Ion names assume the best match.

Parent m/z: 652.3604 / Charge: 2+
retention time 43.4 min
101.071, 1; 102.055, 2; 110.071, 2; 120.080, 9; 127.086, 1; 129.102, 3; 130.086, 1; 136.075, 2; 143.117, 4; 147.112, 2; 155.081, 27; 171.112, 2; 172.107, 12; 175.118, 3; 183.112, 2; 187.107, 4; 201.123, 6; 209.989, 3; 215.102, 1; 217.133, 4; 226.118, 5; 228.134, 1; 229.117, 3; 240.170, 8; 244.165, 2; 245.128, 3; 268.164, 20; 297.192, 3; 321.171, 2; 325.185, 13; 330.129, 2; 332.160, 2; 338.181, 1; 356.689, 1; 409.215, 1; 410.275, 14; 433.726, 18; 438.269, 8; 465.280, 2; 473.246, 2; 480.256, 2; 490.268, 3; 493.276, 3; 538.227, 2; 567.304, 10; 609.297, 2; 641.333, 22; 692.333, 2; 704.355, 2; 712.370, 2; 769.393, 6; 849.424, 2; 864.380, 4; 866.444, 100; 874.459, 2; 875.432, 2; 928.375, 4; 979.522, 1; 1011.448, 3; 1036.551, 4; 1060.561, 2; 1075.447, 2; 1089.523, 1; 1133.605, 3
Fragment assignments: 127.086 = internal-PG-CO | 143.117 = a2 | 155.081 = internal-PG | 171.112 = b2 | 175.118 = y1 | 226.118 = internal-PGA | 240.170 = a3 | 268.164 = b3 | 297.192 = a4 | 321.171 = y7++ | 325.185 = b4 | 356.689 = y8++ | 410.275 = a5 | 433.726 = y10++ | 438.269 = b5 | 473.246 = y5 | 490.268 = y11++ | 493.276 = internal-PGLPGA | 567.304 = y13++ | 641.333 = y7 | 712.370 = y8 | 769.393 = y9 | 849.424 = y10-NH3 | 866.444 = y10 | 979.522 = y11 | 1036.551 = y12 | 1133.605 = y13
Suggested sequence: GLPGLPGAPAGPSGR
Probability correct: 99%
Elemental formula: C57H94N18O17
Calculated mass: 1302.7044 Da
Cleavages seen: 9 of 14
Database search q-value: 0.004
Observed mass: 1302.706 Da
Peptide ends: one end was not made by the enzyme
Order not shown by the fragments: G1-L2, P9-A10, G11-G14

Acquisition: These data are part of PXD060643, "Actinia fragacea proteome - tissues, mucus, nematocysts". The sample analysed here came from Actinia fragacea. Recorded for this sample: extract: SDT buffer protein extract, trypsin digest. The proteins had been digested by trypsin. Mass spectrometer: Q Exactive HF.